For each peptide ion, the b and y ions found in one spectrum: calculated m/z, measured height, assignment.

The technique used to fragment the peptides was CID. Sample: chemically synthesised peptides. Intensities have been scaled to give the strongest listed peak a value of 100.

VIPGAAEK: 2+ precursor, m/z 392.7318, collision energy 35
(572.304;100) <y6>
(343.198;52) <y7^2>
(213.160;38) <b2>
(276.155;24) <y2>
(147.113;21) <y1>
(685.388;20) <y7>
(638.351;14) <b7>
(347.193;11) <y3>
(286.656;9) <y6^2>
(310.213;8) <b3>
(509.308;4) <b6>
(475.251;3) <y5>
(418.230;2) <y4>
(367.234;1) <b4>
(238.129;1) <y5^2>
(438.271;1) <b5>

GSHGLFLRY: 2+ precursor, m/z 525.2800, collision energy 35
(453.253;100) <y7^2>
(768.440;46) <y6>
(434.743;24) <b8^2>
(598.335;22) <y4>
(711.419;12) <y5>
(452.225;11) <b5>
(599.294;10) <b6>
(451.266;7) <y3>
(712.378;7) <b7>
(282.120;7) <b3>
(339.141;7) <b4>
(868.479;5) <b8>
(338.182;5) <y2>
(182.081;5) <y1>
(496.769;3) <y8^2>
(905.499;1) <y7>
(356.213;1) <y5^2>
(356.692;1) <b7^2>
(300.150;1) <b6^2>
(384.724;1) <y6^2>
(170.074;1) <b4^2>

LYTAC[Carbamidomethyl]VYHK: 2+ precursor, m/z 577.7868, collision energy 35
(878.419;100) <y7>
(439.713;38) <y7^2>
(777.371;27) <y6>
(706.334;24) <y5>
(521.245;18) <y8^2>
(277.155;17) <b2>
(1008.461;16) <b8>
(447.235;12) <y3>
(378.202;10) <b3>
(546.303;9) <y4>
(284.172;5) <y2>
(1041.482;4) <y8>
(708.339;4) <b6>
(871.402;2) <b7>
(449.239;2) <b4>
(353.671;2) <y5^2>
(389.189;1) <y6^2>
(609.270;1) <b5>
(504.734;1) <b8^2>

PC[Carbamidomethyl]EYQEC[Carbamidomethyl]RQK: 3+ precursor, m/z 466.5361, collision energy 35
(650.774;100) <y9^2>
(570.759;48) <y8^2>
(296.155;21) <y4^2>
(506.237;16) <y7^2>
(562.218;16) <b8^2>
(550.197;13) <b4>
(591.303;12) <y4>
(258.091;12) <b2>
(387.133;12) <b3>
(626.248;10) <b9^2>
(431.272;10) <y3>
(720.346;8) <y5>
(424.706;5) <y6^2>
(807.298;4) <b6>
(678.255;3) <b5>
(360.677;3) <y5^2>
(147.113;3) <y1>
(275.171;3) <y2>
(848.404;1) <y6>
(1011.468;1) <y7>
(216.140;1) <y3^2>
(138.089;1) <y2^2>
(1123.430;1) <b8>

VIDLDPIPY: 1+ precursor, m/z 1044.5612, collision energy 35
(766.435;100) <b7>
(556.298;14) <b5>
(653.350;13) <b6>
(489.271;9) <y4>
(863.487;3) <b8>
(604.298;2) <y5>
(441.271;2) <b4>
(328.187;1) <b3>
(832.409;1) <y7>
(717.382;1) <y6>
(392.218;1) <y3>
(945.493;1) <y8>

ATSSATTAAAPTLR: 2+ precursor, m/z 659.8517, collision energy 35
(486.303;100) <y4>
(628.378;80) <y6>
(901.510;79) <y9>
(557.341;61) <y5>
(699.415;60) <y7>
(800.462;55) <y8>
(833.400;30) <b10>
(573.809;21) <y12^2>
(972.547;15) <y10>
(762.363;15) <b9>
(620.289;13) <b7>
(691.326;12) <b8>
(418.193;11) <b5>
(519.241;11) <b6>
(1059.579;7) <y11>
(624.333;5) <y13^2>
(1146.611;3) <y12>
(347.156;3) <b4>
(530.293;2) <y11^2>
(1144.584;2) <b13>
(389.251;1) <y3>
(288.203;1) <y2>
(260.124;1) <b3>
(930.453;1) <b11>
(1031.500;1) <b12>
(451.259;1) <y9^2>
(350.211;1) <y7^2>

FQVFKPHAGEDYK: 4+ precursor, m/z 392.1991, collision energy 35
(310.176;100) <y2>
(571.293;25) <b10^2>
(276.134;23) <b2>
(375.203;14) <b3>
(374.213;14) <b6^2>
(458.712;14) <y8^2>
(506.772;11) <b9^2>
(341.656;9) <y6^2>
(430.887;9) <y11^3>
(611.267;9) <y5>
(478.261;8) <b8^2>
(473.574;8) <y12^3>
(473.895;8) <b12^3>
(554.246;8) <y4>
(628.807;7) <b11^2>
(442.742;6) <b7^2>
(596.293;6) <y10^2>
(425.203;5) <y3>
(295.497;5) <b7^3>
(522.271;5) <b4>
(522.759;5) <y9^2>
(147.113;4) <y1>
(319.176;4) <b8^3>
(338.184;3) <b9^3>
(306.137;3) <y5^2>
(306.143;3) <y8^3>
(381.198;3) <b10^3>
(410.185;3) <y7^2>
(348.842;3) <y9^3>
(682.304;3) <y6>
(213.105;1) <y3^2>
(397.865;1) <y10^3>
(884.478;1) <b7>
(916.416;1) <y8>
(645.828;1) <y11^2>
(710.338;1) <b12^2>
(650.366;1) <b5>
(819.363;1) <y7>
(747.419;1) <b6>
(1044.511;1) <y9>

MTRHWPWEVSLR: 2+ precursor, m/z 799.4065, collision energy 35
(886.478;100) <y7>
(1209.616;81) <y9>
(474.303;52) <y4>
(1072.557;49) <y8>
(712.335;46) <b5>
(712.351;46) <b11^2>
(1124.509;44) <b8>
(389.197;30) <b3>
(733.886;26) <y11^2>
(1423.694;26) <b11>
(288.203;25) <y2>
(612.293;20) <b9^2>
(526.255;16) <b4>
(655.809;16) <b10^2>
(995.467;15) <b7>
(603.346;14) <y5>
(683.362;12) <y10^2>
(562.758;12) <b8^2>
(1223.578;10) <b9>
(605.312;9) <y9^2>
(498.237;8) <b7^2>
(375.235;8) <y3>
(809.388;6) <b6>
(1365.717;2) <y10>
(395.216;2) <y6^2>
(1310.610;2) <b10>
(405.197;1) <b6^2>

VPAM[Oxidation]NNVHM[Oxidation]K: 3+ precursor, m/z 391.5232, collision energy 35
(537.247;100) <y9^2>
(488.721;33) <y8^2>
(431.207;10) <y3>
(643.287;3) <b6>
(147.113;3) <y1>
(294.148;3) <y2>
(453.202;3) <y7^2>
(197.128;2) <b2>
(530.276;2) <y4>
(644.318;2) <y5>
(513.728;2) <b9^2>
(265.641;1) <y4^2>
(440.211;1) <b8^2>
(322.663;1) <y5^2>
(216.107;1) <y3^2>
(268.166;1) <b3>
(758.361;1) <y6>
(879.414;1) <b8>
(905.397;1) <y7>
(742.355;1) <b7>

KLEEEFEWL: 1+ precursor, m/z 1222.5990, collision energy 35
(1091.504;100) <b8>
(905.425;55) <b7>
(776.383;18) <b6>
(629.314;10) <b5>
(500.271;4) <b4>
(1094.504;1) <y8>
(852.377;1) <y6>
(371.229;1) <b3>
(594.292;1) <y4>
(981.420;1) <y7>
(723.335;1) <y5>
(447.224;1) <y3>

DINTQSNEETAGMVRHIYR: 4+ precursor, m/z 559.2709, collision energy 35
(602.324;100) <y10^2>
(516.282;72) <y8^2>
(229.118;63) <b2>
(525.928;63) <y13^3>
(731.367;52) <y12^2>
(666.846;49) <y11^2>
(831.904;44) <y14^2>
(895.934;41) <y15^2>
(551.801;32) <y9^2>
(659.299;30) <b6>
(444.209;29) <b4>
(401.885;27) <y10^3>
(343.161;19) <b3>
(572.267;19) <b5>
(588.325;15) <y4>
(595.272;14) <b16^3>
(788.388;14) <y13^2>
(175.119;12) <y1>
(744.426;12) <y5>
(687.322;11) <b18^3>
(344.524;11) <y8^3>
(422.251;10) <y6^2>
(823.876;9) <b15^2>
(773.342;9) <b7>
(946.458;7) <y16^2>
(325.517;7) <y7^3>
(1003.479;7) <y17^2>
(368.203;6) <y9^3>
(451.266;5) <y3>
(372.717;5) <y5^2>
(226.137;5) <y3^2>
(843.495;4) <y6>
(338.182;4) <y2>
(902.385;3) <b8>
(281.836;2) <y6^3>
(294.666;2) <y4^2>
(892.405;2) <b16^2>
(1031.428;2) <b9>
(1031.557;2) <y8>
(1132.475;1) <b10>
(974.535;1) <y7>
(1030.479;1) <b18^2>
(1203.512;1) <b11>
(1203.641;1) <y10>
(1260.534;1) <b12>